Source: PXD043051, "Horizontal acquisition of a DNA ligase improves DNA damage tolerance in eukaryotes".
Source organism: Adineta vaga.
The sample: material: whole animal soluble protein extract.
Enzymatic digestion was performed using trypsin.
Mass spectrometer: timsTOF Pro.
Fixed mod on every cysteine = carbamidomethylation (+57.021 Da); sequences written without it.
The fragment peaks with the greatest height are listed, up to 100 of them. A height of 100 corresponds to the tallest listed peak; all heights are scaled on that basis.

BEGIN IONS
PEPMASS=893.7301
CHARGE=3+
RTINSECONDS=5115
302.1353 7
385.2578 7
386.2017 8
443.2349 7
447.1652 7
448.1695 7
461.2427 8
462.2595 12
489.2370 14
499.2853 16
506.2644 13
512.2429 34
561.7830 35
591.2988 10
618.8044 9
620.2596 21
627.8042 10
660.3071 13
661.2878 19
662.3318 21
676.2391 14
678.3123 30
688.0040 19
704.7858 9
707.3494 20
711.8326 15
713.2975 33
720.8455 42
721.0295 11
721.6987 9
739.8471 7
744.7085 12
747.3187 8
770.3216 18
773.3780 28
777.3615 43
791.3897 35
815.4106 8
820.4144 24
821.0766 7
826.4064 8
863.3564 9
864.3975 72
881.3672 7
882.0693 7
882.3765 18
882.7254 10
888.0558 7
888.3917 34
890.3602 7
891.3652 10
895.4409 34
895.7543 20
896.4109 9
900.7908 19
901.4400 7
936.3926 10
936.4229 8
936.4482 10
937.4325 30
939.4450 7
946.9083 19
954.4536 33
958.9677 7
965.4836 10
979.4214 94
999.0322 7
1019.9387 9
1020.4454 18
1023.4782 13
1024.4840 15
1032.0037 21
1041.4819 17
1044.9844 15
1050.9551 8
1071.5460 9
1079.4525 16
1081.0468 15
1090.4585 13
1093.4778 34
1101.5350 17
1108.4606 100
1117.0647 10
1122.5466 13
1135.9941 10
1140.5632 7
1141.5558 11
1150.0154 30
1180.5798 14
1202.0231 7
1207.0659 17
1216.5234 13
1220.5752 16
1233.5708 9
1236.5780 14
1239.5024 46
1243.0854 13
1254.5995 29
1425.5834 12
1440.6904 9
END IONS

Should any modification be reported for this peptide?
Modifications to report: none.

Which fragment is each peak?
462.2595	y_4
591.2988	y_5 +E
662.3318	y_6 +A
777.3615	y_7 +D
864.3975	y_8 +S
979.4214	y_9 +D
1108.4606	y_10 +E
1239.5024	y_11 +M
620.2596	y_11 2+
1425.5834	y_12 +W
713.2975	y_12 2+
770.3216	y_13 2+ +N
863.3564	y_15 2+ +SV
506.2644	b_4
678.3123	b_6 +GD
791.3897	b_7 +L
954.4536	b_8 +Y
1041.4819	b_9 +S
1140.5632	b_10 +V
1254.5995	b_11 +N
1440.6904	b_12 +W
1090.4585	y_10-H2O
704.7858	y_12-NH3 2+
936.3926	y_16-NH3 2+
1216.5234	y_21-H2O 2+
489.2370	b_4-NH3
660.3071	b_6-H2O
661.2878	b_6-NH3
773.3780	b_7-H2O
936.4482	b_8-H2O
937.4325	b_8-NH3
1023.4782	b_9-H2O
1122.5466	b_10-H2O
1236.5780	b_11-H2O
888.0558	prec-NH3 3+
1024.4840	b_9-H2O isotope

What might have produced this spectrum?
  QTYLGDLYSVNWMEDSDAEDISK: 0.99